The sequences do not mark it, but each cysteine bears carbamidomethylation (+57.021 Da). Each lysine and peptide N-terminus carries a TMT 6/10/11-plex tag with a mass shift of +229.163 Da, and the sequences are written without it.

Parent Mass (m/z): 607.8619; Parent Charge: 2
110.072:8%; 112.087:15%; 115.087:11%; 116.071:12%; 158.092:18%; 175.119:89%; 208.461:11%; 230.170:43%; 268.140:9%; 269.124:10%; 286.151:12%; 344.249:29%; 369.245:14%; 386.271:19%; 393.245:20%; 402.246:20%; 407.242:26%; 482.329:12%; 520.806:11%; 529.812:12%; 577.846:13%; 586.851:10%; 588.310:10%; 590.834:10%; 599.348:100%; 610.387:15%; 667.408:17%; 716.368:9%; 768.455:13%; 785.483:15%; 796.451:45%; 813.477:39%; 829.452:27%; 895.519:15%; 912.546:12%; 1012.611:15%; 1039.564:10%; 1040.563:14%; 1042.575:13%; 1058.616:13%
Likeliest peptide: RLQGEVQR, 99%
Modified residues: only the fixed ones; Chemical formula: C48[13C]4H92N17[15N]O15; Calculated monoisotopic mass: 1213.7094 Da; Error: -0.1 ppm; Explained intensity: 70%; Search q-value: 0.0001; Organism: Homo sapiens; Neutral mass: 1213.709 Da
Explained peaks: 112.087 is immonium R-17, 158.092 is y1-17, 175.119 is y1, 230.170 is whole tag, 286.151 is y2-17, 386.271 is b1, 402.246 is y3, 407.242 is b5^2, 482.329 is b2-17, 520.806 is b7^2, 588.310 is y5, 599.348 is prec-17^2, 610.387 is b3-17, 667.408 is b4-17, 716.368 is y6, 785.483 is a5, 796.451 is b5-17, 813.477 is b5, 829.452 is y7, 895.519 is b6-17, 912.546 is b6

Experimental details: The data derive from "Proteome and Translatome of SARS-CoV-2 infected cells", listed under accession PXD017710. Source organism: Homo sapiens. Sample conditions: run type: fraction series; material: cells; fraction: 3. The proteins were cleaved with trypsin. Run on Q Exactive HF, fragmented with HCD.